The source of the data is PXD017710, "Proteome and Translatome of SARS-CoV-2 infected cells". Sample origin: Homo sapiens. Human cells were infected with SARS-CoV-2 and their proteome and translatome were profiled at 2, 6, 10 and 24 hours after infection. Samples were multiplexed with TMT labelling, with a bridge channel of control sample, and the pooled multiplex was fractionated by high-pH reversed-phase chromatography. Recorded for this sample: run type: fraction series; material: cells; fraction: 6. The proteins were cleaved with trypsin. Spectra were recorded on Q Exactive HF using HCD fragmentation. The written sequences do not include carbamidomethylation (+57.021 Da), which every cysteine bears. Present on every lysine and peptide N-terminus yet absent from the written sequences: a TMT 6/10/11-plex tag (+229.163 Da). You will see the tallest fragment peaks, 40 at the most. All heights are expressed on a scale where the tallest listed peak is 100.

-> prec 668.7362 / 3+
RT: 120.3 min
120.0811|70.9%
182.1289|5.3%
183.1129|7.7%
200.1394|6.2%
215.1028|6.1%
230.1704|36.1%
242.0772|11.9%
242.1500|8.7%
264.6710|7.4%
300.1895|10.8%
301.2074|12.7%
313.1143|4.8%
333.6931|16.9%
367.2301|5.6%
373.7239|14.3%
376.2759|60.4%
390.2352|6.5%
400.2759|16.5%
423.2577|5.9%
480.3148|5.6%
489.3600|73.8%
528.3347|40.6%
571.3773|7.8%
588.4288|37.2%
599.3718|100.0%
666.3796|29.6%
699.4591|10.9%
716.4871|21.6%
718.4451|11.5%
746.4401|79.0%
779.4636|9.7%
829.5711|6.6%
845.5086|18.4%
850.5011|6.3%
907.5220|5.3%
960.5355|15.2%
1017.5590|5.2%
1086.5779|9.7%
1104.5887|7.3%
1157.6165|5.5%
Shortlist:
* AVQAFVDGSAIQVLK (confident)
PTMs: only the fixed ones; Mass error: +2.3 ppm; Backbone bonds with an ion: 14 of 14; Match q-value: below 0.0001; Observed mass: 2003.187 Da; Order not fixed by the main ion series: none
Labelled peaks: [(599.3718, "b4"), (746.4401, "b5"), (489.3600, "y2"), (120.0811, "immonium F"), (376.2759, "y1"), (528.3347, "b3"), (588.4288, "y3"), (230.1704, "tag ion"), (716.4871, "y4"), (845.5086, "b6"), (400.2759, "b2"), (960.5355, "b7"), (301.2074, "b1"), (718.4451, "a5"), (699.4591, "y4-NH3"), (1086.5779, "b9-H2O"), (242.1500, "int. IQ"), (571.3773, "a4"), (1104.5887, "b9"), (829.5711, "y5"), (215.1028, "int. VD"), (1157.6165, "b10-H2O"), (1017.5590, "b8")]